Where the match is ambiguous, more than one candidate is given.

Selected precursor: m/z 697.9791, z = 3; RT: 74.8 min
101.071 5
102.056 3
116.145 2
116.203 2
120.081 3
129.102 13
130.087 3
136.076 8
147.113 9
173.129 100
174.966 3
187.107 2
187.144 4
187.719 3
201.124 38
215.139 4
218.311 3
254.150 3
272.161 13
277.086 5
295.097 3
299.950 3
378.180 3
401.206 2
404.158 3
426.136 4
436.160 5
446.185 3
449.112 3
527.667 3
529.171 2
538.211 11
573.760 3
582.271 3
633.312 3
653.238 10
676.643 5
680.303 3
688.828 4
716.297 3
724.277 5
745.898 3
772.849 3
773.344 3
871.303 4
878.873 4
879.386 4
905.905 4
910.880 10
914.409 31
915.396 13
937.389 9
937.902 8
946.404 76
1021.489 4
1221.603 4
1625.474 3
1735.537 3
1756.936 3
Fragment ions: a2 (173.129) | y16++ (946.404) | b2 (201.124) | y16-CH4SO++ (914.409) | y1-H2O (129.102) | b3 (272.161) | y4 (538.211) | y5 (653.238) | y15++ (910.880) | y1 (147.113) | y16-H2O++ (937.389) | Imm-Y (136.076) | y6 (724.277) | y7++ (436.160) | internal-EM[Oxidation] (277.086) | precursor-CH4SO+++ (676.643) | y7 (871.303) | internal-TL (215.139) | internal-TL-CO (187.144) | b11 (1221.603) | y1-NH3 (130.087) | b3-H2O (254.150) | y7-CH4SO++ (404.158) | y3 (378.180) | Imm-E (102.056)
Putative peptide: TVATLRETYGEM[Oxidation]ADC[Carbamidomethyl]C[Carbamidomethyl]AK
Estimated confidence: firm
Runners-up: none
Error: +4.0 ppm; Intensity explained: 76%; Backbone bonds with an ion: 8 of 17; Measured neutral mass: 2090.915 Da; Residues the ladder does not order: T1-V2, T4-E11, C16-A17

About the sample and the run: The sample derives from Homo sapiens. The sample: material: colorectal tissue, microdissected cells (FFPE); clinical group: normal mucosa. Precursor fragmentation: HCD.